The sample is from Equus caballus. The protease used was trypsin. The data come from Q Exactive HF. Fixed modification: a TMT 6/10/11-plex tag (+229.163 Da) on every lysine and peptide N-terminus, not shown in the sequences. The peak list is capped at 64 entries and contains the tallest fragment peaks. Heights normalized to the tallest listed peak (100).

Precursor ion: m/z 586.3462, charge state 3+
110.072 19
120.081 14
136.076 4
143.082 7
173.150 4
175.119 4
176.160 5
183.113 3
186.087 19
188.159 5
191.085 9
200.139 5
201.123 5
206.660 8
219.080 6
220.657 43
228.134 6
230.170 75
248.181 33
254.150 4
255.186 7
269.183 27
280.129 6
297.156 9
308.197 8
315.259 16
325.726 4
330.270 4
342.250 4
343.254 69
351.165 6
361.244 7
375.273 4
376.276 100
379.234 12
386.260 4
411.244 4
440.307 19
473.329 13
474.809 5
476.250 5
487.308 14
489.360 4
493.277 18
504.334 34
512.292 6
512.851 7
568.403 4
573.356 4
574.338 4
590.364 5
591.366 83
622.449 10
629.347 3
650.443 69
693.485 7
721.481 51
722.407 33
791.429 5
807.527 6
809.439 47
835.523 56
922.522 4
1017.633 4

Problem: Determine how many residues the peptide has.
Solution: The peptide has 12 residues.

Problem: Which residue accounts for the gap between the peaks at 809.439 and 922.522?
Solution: The difference is 113.083, which corresponds to leucine or isoleucine (L/I), residue mass 113.084.

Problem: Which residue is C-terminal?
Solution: That is lysine (K).

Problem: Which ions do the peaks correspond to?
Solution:
- 376.276: y1
- 504.334: y2
- 591.366: y3
- 722.407: y4
- 809.439: y5
- 922.522: y6
- 343.254: b1
- 440.307: b2
- 650.443: b4
- 721.481: b5
- 835.523: b6
- 487.308: y2-NH3
- 573.356: y3-H2O
- 574.338: y3-NH3
- 791.429: y5-H2O
- 1017.633: b8-H2O
- 315.259: a1
- 622.449: a4
- 693.485: a5
- 807.527: a6
- 183.113: LS-H2O internal
- 186.087: AN internal
- 191.085: SM-CO internal
- 200.139: NL-CO internal
- 201.123: LS internal
- 219.080: SM internal
- 228.134: NL internal
- 308.197: PPL internal
- 379.234: PPLA internal
- 493.277: PPLAN internal
- 230.170: cleaved tag

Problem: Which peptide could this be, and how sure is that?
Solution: LPPLANLSMSQK
Confidence in the match: confident